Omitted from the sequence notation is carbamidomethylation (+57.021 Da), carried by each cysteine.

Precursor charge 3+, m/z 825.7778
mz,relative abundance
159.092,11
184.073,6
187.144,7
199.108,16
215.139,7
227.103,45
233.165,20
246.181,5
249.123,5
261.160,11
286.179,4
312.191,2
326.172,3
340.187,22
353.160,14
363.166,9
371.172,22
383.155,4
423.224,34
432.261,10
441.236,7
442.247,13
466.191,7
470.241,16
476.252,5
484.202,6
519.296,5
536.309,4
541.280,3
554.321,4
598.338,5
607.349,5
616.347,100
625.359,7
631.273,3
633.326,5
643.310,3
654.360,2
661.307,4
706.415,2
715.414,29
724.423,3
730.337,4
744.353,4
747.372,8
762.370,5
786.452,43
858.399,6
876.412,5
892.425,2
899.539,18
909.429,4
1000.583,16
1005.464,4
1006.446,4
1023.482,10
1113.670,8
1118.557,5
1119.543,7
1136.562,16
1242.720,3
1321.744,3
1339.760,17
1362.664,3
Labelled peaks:
246.181,y2
432.261,y3
519.296,y4
616.347,y5
715.414,y6
786.452,y7
899.539,y8
1000.583,y9
1113.670,y10
1242.720,y11
1339.760,y12
261.160,b2
762.370,b7
909.429,b8
1023.482,b9
1136.562,b10
1362.664,b12
598.338,y5-H2O
1321.744,y12-H2O
643.310,b6-H2O
744.353,b7-H2O
1005.464,b9-H2O
1006.446,b9-NH3
1118.557,b10-H2O
1119.543,b10-NH3
233.165,a2
187.144,internal-LT-CO
199.108,internal-PE-CO
215.139,internal-LT
227.103,internal-PE
249.123,internal-TF
286.179,internal-TLA
340.187,internal-IPE
353.160,internal-PSW-H2O
363.166,internal-TFN
371.172,internal-PSW
441.236,internal-PELT
470.241,internal-VPSW
476.252,internal-TFNI
554.321,internal-PELTL
625.359,internal-PELTLA
159.092,imm. W
Rank 1: LFEN[Deamidated]GVTFNIPELTLAVPSWVK
Estimated confidence: fairly high
Modifications: deamidation on N4; Theoretical neutral mass: 2474.3097 Da; Error: +0.7 ppm; Matched intensity: 81%; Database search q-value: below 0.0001; Organism: Salmo salar; Precursor neutral mass: 2474.312 Da

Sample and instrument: Sample species: Salmo salar. Sample details: material: blood plasma. Proteolytic enzyme: trypsin. MS instrument: Q Exactive.